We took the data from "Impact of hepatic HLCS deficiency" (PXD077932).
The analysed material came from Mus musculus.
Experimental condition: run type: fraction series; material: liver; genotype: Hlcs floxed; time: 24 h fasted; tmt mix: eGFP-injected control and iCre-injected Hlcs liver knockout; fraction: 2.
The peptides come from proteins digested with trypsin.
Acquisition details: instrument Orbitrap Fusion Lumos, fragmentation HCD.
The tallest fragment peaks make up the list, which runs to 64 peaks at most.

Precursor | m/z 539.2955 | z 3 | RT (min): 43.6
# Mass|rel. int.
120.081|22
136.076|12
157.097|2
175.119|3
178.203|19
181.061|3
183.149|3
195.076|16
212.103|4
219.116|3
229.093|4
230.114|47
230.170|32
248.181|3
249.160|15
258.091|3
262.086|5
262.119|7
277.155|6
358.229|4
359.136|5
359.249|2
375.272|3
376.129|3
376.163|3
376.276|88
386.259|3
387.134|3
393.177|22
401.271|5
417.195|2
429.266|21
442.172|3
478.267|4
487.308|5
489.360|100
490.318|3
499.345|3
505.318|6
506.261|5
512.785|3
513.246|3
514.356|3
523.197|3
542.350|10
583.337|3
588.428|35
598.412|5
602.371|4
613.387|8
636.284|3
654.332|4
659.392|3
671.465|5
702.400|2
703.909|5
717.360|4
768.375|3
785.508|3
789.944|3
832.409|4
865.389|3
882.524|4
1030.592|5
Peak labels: 376.28 = y1+, 489.36 = y2+, 588.43 = y3+, 230.11 = b2+, 393.18 = b3+, 506.26 = b4+, 359.25 = y1-NH3+, 671.47 = y4-CH4SO+, 785.51 = y5-CH4SO+, 212.10 = b2-H2O+, 478.27 = a4+, 229.09 = int NN, 249.16 = int YI-CO, 262.09 = int NM[Oxidation], 262.12 = int FN, 277.16 = int YI, 376.13 = int NNM[Oxidation], 376.16 = int FNN, 523.20 = int FNNM[Oxidation], 120.08 = imm(F), 136.08 = imm(Y), 230.17 = intact tag
Rank 1: TQYIFNNM[Oxidation]VLK[TMT6plex]
How sure: 99%
Modified residues: oxidation on M8 and a TMT 6/10/11-plex tag on K11
Share of listed intensity explained: 68%
Bond coverage: 6 of 10
Source protein: Alpha-mannosidase 2 (Man2a1, P27046)
Residues: 191-201
Protein's organism: Mus musculus
Measured neutral mass: 1614.865 Da